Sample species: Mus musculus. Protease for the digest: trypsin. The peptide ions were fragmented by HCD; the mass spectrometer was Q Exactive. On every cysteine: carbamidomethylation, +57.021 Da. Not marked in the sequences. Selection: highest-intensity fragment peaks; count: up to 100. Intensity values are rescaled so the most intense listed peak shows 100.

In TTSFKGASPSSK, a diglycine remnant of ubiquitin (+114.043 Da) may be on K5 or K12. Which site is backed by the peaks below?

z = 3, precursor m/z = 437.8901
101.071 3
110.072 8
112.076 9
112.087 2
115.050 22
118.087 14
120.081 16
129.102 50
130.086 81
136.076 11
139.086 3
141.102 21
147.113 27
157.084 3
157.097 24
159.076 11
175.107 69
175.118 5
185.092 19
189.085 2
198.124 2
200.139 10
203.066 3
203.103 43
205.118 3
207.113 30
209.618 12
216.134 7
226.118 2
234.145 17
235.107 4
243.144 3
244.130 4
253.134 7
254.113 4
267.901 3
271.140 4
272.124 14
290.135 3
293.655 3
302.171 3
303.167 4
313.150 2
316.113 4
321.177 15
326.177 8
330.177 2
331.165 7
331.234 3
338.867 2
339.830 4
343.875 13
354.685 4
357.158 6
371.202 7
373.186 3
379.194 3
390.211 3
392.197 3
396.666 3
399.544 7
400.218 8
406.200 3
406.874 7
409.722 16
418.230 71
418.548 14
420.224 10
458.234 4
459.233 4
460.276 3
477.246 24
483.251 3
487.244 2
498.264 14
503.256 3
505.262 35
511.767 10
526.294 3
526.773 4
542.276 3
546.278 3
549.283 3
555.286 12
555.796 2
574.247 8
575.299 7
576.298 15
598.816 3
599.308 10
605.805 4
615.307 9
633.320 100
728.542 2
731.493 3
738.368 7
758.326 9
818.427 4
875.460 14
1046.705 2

Fits K5, not K12: y4 at 418.230, y5 at 505.262 and y7 at 633.320. So it is K5: TTSFK[GG]GASPSSK.

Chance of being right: 99%
Fragment annotation: 147.113: y1, 234.145: y2, 321.177: y3, 418.230: y4, 209.618: y4++, 505.262: y5, 253.134: y5++, 576.298: y6, 633.320: y7, 875.460: y8, 511.767: y9++, 555.286: y10++, 605.805: y11++, 203.103: b2, 290.135: b3, 129.102: y1-H2O, 130.086: y1-NH3, 216.134: y2-H2O, 303.167: y3-H2O, 400.218: y4-H2O, 244.130: y5-H2O++, 615.307: y7-H2O, 503.256: y9-NH3++, 546.278: y10-H2O++, 185.092: b2-H2O, 272.124: b3-H2O, 331.165: b5-H2O++, 175.107: a2, 159.076: internal AS, 189.085: internal TS, 207.113: internal SF-CO, 235.107: internal SF, 313.150: internal GASP, 371.202: internal K[GG]GA, 390.211: internal FK[GG], 458.234: internal K[GG]GAS, 459.233: internal SFK[GG]-H2O, 477.246: internal SFK[GG], 120.081: immonium F